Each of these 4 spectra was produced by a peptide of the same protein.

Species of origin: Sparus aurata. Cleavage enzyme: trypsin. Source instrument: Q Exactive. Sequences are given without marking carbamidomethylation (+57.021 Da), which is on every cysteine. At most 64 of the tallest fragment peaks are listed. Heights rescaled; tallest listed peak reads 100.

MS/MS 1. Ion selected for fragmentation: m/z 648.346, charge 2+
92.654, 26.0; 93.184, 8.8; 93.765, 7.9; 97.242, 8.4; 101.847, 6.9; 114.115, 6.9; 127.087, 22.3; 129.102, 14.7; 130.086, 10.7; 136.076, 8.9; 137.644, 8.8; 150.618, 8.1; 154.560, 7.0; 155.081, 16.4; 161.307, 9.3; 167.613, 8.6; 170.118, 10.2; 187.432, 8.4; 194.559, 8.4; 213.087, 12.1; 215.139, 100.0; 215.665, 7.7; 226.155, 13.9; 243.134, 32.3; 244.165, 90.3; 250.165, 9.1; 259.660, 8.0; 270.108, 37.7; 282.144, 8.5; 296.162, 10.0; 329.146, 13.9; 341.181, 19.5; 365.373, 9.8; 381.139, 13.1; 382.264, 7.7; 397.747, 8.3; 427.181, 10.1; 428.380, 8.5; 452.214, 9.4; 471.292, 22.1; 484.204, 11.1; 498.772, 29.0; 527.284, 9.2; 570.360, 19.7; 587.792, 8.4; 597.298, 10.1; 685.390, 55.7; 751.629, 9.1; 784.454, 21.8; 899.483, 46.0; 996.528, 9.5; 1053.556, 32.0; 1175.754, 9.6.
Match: LEGPDVDVNLPK (confidence 0.99)
Peak labels:
127.087 → int. GP-CO
129.102 → y1-H2O
130.086 → y1-NH3
155.081 → int. GP
213.087 → int. PD
215.139 → a2
226.155 → y2-H2O
243.134 → b2
244.165 → y2
270.108 → int. GPD
282.144 → b3-H2O
329.146 → int. DVN
427.181 → int. PDVD
471.292 → y4
498.772 → y9²⁺
527.284 → y10²⁺
570.360 → y5
685.390 → y6
784.454 → y7
899.483 → y8
996.528 → y9
1053.556 → y10

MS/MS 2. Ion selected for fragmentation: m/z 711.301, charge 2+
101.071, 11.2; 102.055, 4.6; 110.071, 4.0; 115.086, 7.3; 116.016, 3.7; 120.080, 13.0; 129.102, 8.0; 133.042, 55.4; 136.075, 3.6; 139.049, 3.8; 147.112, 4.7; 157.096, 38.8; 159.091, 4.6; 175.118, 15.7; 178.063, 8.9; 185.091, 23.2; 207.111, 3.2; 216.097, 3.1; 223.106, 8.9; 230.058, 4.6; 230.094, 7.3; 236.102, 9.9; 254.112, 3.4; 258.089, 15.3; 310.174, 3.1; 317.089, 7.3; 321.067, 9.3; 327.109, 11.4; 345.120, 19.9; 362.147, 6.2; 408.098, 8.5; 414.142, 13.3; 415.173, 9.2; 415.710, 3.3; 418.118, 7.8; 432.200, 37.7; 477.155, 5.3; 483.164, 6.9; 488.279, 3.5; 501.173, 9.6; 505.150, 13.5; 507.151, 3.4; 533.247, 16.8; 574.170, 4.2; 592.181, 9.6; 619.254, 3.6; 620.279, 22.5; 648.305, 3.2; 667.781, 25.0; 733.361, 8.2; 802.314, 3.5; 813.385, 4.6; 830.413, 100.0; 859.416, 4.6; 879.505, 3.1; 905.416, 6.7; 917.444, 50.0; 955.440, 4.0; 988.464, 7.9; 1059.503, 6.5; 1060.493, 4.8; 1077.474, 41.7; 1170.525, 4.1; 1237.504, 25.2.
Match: SPCCSPLSTPCR (confidence 0.99)
Peak labels:
133.042 → C(cam) immonium
157.096 → a2
175.118 → y1
185.091 → b2
230.094 → int. PC-CO
258.089 → int. PC
321.067 → int. CC
327.109 → b3-H2O
345.120 → b3
408.098 → int. CCS
415.173 → y3-NH3
415.710 → y7²⁺
418.118 → int. PCC
432.200 → y3
477.155 → a4
505.150 → b4
533.247 → y4
574.170 → b5-H2O
592.181 → b5
619.254 → y10²⁺
620.279 → y5
667.781 → y11²⁺
733.361 → y6
802.314 → b7
813.385 → y7-NH3
830.413 → y7
917.444 → y8
1077.474 → y9
1237.504 → y10

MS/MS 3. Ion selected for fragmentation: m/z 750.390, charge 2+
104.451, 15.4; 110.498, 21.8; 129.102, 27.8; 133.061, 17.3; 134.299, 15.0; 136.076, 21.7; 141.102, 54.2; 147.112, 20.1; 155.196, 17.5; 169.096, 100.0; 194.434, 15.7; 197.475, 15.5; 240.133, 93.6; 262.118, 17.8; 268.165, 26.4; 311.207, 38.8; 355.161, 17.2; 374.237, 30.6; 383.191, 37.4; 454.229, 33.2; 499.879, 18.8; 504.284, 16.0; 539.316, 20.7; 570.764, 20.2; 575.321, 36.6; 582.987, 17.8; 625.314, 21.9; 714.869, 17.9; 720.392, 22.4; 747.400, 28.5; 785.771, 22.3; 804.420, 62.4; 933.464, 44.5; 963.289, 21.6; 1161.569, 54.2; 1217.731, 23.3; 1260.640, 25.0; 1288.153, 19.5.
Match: APAVDIEGPEFNIK (confidence 0.99)
Peak labels:
129.102 → y1-H2O
141.102 → a2
147.112 → y1
169.096 → b2
240.133 → b3
262.118 → int. FN
268.165 → int. PAV
374.237 → y3
383.191 → int. PAVD
454.229 → b5
504.284 → y4-NH3
625.314 → int. PAVDIE
714.869 → y13²⁺
747.400 → y6
804.420 → y7
933.464 → y8
1161.569 → y10
1260.640 → y11

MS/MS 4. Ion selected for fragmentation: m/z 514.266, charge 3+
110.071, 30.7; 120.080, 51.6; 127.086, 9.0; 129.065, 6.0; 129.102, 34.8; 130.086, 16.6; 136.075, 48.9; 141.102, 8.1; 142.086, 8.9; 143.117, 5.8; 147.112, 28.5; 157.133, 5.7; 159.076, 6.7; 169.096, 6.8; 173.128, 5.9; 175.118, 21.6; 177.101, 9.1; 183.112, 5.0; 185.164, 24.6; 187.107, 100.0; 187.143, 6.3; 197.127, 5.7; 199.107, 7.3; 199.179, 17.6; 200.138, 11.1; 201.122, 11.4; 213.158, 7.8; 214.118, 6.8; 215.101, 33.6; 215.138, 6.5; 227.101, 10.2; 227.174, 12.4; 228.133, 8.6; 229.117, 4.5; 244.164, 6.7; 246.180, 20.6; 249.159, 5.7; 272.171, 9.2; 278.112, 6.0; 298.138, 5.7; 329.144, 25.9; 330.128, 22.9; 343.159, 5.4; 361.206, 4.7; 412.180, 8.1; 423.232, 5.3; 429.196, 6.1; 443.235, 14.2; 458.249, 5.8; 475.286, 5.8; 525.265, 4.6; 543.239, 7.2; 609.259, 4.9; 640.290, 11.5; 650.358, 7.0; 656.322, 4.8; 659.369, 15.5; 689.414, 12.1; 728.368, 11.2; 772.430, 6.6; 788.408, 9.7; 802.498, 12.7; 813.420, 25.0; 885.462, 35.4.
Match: DVDVNLPEANIDVK (confidence 0.99)
Peak labels:
129.102 → y1-H2O
130.086 → y1-NH3
147.112 → y1
187.107 → a2
215.101 → b2
246.180 → y2
298.138 → int. PEA
329.144 → int. DVN
330.128 → b3
343.159 → int. NID
361.206 → y3
412.180 → int. PEAN
429.196 → b4
443.235 → y8²⁺
525.265 → int. PEANI
543.239 → b5
640.290 → int. PEANID
656.322 → b6
659.369 → y6
788.408 → y7
885.462 → y8

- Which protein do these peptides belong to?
  AHNAK nucleoprotein (AHNAK, A0A671VWS5).